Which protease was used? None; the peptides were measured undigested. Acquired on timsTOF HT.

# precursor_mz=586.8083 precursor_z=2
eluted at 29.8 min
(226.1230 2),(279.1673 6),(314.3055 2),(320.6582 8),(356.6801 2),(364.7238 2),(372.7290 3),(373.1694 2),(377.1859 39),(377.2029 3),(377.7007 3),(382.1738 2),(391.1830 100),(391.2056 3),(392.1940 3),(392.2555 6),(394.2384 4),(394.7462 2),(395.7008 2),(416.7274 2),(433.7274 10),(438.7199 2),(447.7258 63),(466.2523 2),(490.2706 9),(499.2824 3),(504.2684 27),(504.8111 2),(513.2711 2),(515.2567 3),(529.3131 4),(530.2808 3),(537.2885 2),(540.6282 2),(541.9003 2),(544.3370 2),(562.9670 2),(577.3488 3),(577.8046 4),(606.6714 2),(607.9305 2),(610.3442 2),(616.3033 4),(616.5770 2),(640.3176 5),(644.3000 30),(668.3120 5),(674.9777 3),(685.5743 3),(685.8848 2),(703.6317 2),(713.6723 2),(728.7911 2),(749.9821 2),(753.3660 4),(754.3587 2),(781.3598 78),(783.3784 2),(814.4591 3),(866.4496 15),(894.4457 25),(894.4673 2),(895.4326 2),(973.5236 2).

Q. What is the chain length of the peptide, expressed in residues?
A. 10 residues.

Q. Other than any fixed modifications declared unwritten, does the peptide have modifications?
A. Yes. To be listed: acetylation on the N-terminus.

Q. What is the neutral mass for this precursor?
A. The value is 1171.602 Da, the product of (m/z − 1.00728) and 2.

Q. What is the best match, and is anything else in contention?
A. [+42.0106]-ASSAREHLLF
P(correct): 0.99

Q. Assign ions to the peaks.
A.
mz,ion
391.1830,b7^2
781.3598,b7
447.7258,b8^2
644.3000,b6
504.2684,b9^2
894.4457,b8
866.4496,a8
279.1673,y2
392.2555,y3
616.3033,a6
577.8046,precursor-H2O^2
753.3660,a7
529.3131,y4
530.2808,y9^2
814.4591,y6
515.2567,b5
438.7199,b8-H2O^2
382.1738,b7-H2O^2

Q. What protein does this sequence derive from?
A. E3 ubiquitin-protein ligase HECW2 (Hecw2, Q6I6G8), residues 2 to 11.

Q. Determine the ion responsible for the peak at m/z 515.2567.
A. Assignment for m/z 515.2567: b5, i.e. the first 5 residues (ASSAR), charge 1+.